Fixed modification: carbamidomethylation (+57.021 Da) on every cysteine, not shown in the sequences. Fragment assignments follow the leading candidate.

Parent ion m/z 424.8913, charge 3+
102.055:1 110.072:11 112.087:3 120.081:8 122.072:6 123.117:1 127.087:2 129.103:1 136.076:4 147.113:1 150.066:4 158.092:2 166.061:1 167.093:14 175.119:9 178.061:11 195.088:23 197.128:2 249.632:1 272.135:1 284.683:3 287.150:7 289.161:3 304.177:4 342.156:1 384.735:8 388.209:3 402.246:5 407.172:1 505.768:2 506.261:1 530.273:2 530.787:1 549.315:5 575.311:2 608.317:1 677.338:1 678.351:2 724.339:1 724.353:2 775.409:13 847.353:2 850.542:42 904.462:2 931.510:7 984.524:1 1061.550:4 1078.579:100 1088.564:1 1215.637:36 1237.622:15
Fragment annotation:
y8	1078.58
y9	1215.64
b2	195.09
a2	167.09
y6	775.41
imm(H)	110.07
y1	175.12
imm(F)	120.08
y7	931.51
y3	402.25
y4	549.32
y8-NH3	1061.55
internal-FR	304.18
y6++	388.21
y2	289.16
imm(R-NH3)	112.09
b6	724.35
internal-FRPE	530.27
y5	678.35
y1-NH3	158.09
y2-NH3	272.14
y9++	608.32
b4++	249.63
b3	342.16
imm(E)	102.06
y8-H2O++	530.79
Candidate: GHFRPEFLNR [70%]; alternatively GHFRPEFINR [25%]
These differ only by I and L, which have the same mass.
Observed mass: 1271.652 Da

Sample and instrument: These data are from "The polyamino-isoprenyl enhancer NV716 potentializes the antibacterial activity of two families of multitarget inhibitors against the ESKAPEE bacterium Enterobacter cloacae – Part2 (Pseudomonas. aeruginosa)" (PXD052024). This one is from Pseudomonas aeruginosa BWHPSA046. The sample: strain: PAO1; material: total cell lysate; extract: streptavidin enrichment of desthiobiotin-clicked proteins. Digestion of the proteins employed trypsin. Spectra from Q Exactive Plus. These are deconvoluted peaks, so an ion of higher charge, the precursor included, can appear at its 1+ m/z.